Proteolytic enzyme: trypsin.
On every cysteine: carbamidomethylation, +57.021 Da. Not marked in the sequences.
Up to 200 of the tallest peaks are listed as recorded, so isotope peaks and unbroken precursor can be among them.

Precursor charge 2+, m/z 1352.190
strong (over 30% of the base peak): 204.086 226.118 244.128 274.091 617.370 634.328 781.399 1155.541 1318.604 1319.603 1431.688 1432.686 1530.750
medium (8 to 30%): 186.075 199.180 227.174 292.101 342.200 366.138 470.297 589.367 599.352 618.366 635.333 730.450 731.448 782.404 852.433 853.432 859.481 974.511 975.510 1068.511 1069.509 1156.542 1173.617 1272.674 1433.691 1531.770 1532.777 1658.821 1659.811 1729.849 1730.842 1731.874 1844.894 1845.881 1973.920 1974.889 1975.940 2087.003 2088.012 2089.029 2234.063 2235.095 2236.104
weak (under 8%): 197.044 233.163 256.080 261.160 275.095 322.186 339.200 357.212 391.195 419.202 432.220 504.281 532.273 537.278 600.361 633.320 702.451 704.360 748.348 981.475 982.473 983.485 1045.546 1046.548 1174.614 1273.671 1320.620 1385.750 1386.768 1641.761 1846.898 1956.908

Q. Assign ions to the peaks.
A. y2 +FR = 322.19; y4 +TN = 537.28; y5 +P = 634.33; y6 +F = 781.40; y7 +A = 852.43; y8 +E = 981.48; y9 +S = 1068.51; y10 +S = 1155.54; y11 +Y = 1318.60; y12 +L = 1431.69; y13 +V = 1530.75; y14 +Q = 1658.82; y15 +A = 1729.85; y16 +D = 1844.89; y17 +E = 1973.92; y18 +I = 2087.00; y19 +F = 2234.06; b2 +LL = 227.17; b3 +D = 342.20; b4 +K = 470.30; b5 +F = 617.37; b6 +I = 730.45; b7 +E = 859.48; b8 +D = 974.51; b9 +A = 1045.55; b10 +Q = 1173.62; b11 +V = 1272.67; b12 +L = 1385.75; y3-NH3 = 419.20; y14-NH3 = 1641.76; y17-NH3 = 1956.91; b5-H2O = 599.35; a2 = 199.18; a5 = 589.37; a6 = 702.45; internal FI-CO = 233.16; internal DK = 244.13; internal FI = 261.16; internal LDK = 357.21; internal DKF = 391.20; internal LDKF = 504.28; b5-H2O isotope = 600.36; y5 isotope = 635.33; b6 isotope = 731.45; y6 isotope = 782.40; y7 isotope = 853.43; b8 isotope = 975.51; y8 isotope = 982.47; y8 2nd isotope = 983.49; b9 isotope = 1046.55; y9 isotope = 1069.51; y10 isotope = 1156.54; b10 isotope = 1174.61; b11 isotope = 1273.67; y11 isotope = 1319.60; y12 isotope = 1432.69; y12 2nd isotope = 1433.69; y14 isotope = 1659.81; y15 isotope = 1730.84; y18 isotope = 2088.01; y18 2nd isotope = 2089.03

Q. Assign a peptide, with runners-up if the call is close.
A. LLDKFIEDAQVLYSSEAFPTNFR
Estimated confidence: very strong, 99%

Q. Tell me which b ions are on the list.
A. b2, b3, b4, b5, b6, b7, b8, b9, b10, b11 and b12.

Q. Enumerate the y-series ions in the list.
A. y2, y4, y5, y6, y7, y8, y9, y10, y11, y12, y13, y14, y15, y16, y17, y18 and y19.

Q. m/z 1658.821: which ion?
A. m/z 1658.821 is y14: the last 14 residues (QVLYSSEAFPTNFR), charge 1+.